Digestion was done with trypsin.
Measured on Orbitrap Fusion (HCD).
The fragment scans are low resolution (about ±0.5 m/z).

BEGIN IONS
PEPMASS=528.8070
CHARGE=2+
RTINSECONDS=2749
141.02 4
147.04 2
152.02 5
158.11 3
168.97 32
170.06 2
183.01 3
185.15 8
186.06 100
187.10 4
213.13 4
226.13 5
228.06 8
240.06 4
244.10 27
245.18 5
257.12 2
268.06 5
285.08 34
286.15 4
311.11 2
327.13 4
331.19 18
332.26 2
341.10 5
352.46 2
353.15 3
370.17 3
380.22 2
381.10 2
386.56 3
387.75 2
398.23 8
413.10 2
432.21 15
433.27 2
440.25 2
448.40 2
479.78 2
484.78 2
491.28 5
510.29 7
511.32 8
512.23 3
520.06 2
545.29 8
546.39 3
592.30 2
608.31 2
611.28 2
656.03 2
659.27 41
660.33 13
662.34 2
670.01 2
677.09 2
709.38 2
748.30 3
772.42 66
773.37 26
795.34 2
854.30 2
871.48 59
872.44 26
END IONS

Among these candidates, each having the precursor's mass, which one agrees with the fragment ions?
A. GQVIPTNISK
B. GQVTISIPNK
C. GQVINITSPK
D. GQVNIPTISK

C

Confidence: 99%
What each peak is: y1 (147.04), a2 (158.11), b2-NH3 (168.97), b2 (186.06), y2-H2O (226.13), y2 (244.10), b3-NH3 (268.06), b3 (285.08), y3 (331.19), a4 (370.17), b4-H2O (380.22), b4-NH3 (381.10), b4 (398.23), y4 (432.21), y4 isotope (433.27), b5 (512.23), y5 (545.29), y5 isotope (546.39), b6-NH3 (608.31), y6 (659.27), y6 isotope (660.33), b7-NH3 (709.38), y7 (772.42), y7 isotope (773.37), y8 (871.48), y8 isotope (872.44)